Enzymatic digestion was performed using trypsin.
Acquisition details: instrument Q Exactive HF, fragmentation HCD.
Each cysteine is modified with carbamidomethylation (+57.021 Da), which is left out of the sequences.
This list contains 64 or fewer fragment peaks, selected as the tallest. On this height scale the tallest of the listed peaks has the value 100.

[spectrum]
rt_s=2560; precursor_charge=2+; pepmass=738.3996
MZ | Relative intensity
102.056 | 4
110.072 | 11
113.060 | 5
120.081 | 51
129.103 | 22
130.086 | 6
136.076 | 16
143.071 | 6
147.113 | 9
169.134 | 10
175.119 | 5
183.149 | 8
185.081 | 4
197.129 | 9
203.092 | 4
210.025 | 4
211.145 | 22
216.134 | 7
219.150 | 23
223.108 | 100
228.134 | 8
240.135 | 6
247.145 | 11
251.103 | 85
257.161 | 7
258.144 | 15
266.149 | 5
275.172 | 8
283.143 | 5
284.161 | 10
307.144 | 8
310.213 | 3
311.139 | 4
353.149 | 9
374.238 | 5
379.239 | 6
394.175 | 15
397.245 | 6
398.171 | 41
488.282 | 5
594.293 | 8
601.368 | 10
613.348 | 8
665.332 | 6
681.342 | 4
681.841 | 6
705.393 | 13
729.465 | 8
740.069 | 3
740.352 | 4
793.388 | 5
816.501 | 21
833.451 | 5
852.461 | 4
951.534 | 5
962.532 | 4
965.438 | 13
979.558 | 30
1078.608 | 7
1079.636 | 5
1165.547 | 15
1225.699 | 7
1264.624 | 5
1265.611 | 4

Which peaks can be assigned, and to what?
y1 at 147.113, y2 at 275.172, y3 at 374.238, y4 at 488.282, y5 at 601.368, y6 at 729.465, y7 at 816.501, y8 at 979.558, y10 at 1225.699, y10^2 at 613.348, b2 at 251.103, b3 at 398.171, y1-H2O at 129.103, y1-NH3 at 130.086, y2-H2O at 257.161, y2-NH3 at 258.144, y8-NH3 at 962.532, a2 at 223.108, SK internal at 216.134, FV-CO internal at 219.150, LN internal at 228.134, FV internal at 247.145, YF-CO internal at 283.143, YF internal at 311.139, immonium F at 120.081, immonium Y at 136.076

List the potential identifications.
1) SYFVYSKLNVQK 99%

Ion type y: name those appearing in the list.
y1, y2, y3, y4, y5, y6, y7, y8 and y10.

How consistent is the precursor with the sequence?
The computed m/z is 738.3983; the error is therefore +1.8 ppm.

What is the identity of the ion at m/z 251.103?
The ion observed at m/z 251.103 is b2. It represents the first 2 residues (SY), charge 1+.